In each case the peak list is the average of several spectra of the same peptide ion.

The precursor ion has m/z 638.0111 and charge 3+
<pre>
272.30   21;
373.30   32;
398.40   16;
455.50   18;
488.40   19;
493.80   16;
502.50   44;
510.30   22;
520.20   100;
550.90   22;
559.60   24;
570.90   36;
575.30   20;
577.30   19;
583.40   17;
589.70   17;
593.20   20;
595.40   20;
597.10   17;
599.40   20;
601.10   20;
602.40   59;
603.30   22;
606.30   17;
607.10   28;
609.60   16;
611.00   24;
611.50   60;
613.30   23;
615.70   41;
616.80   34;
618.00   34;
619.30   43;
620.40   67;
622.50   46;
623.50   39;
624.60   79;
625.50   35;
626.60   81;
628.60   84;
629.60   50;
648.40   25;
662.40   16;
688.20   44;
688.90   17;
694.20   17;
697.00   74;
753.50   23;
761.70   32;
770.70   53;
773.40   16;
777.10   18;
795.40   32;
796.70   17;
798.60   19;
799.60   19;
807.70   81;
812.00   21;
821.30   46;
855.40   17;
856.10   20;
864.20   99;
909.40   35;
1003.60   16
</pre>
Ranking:
#1 GQINLNHLLNFQFTPR | very high
Mods: none; Calculated mass: 1911.0115 Da; Share of listed intensity explained: 37%
Assignments:
<pre>
272.30   21 (y(2));
373.30   32 (y(3));
398.40   16 (y(6)(2+));
455.50   18 (y(7)(2+));
488.40   19 (?);
493.80   16 (?);
502.50   44 (b(9)(2+));
510.30   22 (?);
520.20   100 (y(4));
550.90   22 (?);
559.60   24 (b(10)(2+) or y(9)-H2O(2+));
570.90   36 (?);
575.30   20 (?);
577.30   19 (?);
583.40   17 (?);
589.70   17 (?);
593.20   20 (?);
595.40   20 (?);
597.10   17 (?);
599.40   20 (?);
601.10   20 (?);
602.40   59 (?);
603.30   22 (?);
606.30   17 (?);
607.10   28 (?);
609.60   16 (?);
611.00   24 (?);
611.50   60 (?);
613.30   23 (?);
615.70   41 (?);
616.80   34 (?);
618.00   34 (?);
619.30   43 (y(15)(3+));
620.40   67 (?);
622.50   46 (?);
623.50   39 (?);
624.60   79 (?);
625.50   35 (?);
626.60   81 (?);
628.60   84 (?);
629.60   50 (?);
648.40   25 (y(5));
662.40   16 (?);
688.20   44 (?);
688.90   17 (?);
694.20   17 (y(11)(2+));
697.00   74 (b(12)(2+));
753.50   23 (?);
761.70   32 (?);
770.70   53 (b(13)(2+));
773.40   16 (?);
777.10   18 (?);
795.40   32 (y(6));
796.70   17 (?);
798.60   19 (?);
799.60   19 (?);
807.70   81 (y(13)(2+));
812.00   21 (b(14)-H2O(2+));
821.30   46 (b(14)(2+));
855.40   17 (?);
856.10   20 (?);
864.20   99 (y(14)(2+));
909.40   35 (y(7));
1003.60   16 (b(9))
</pre>

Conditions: The analysed material came from Schizosaccharomyces pombe. The fragmentation method was CID. MS2 resolution: low (0.5 m/z tolerance).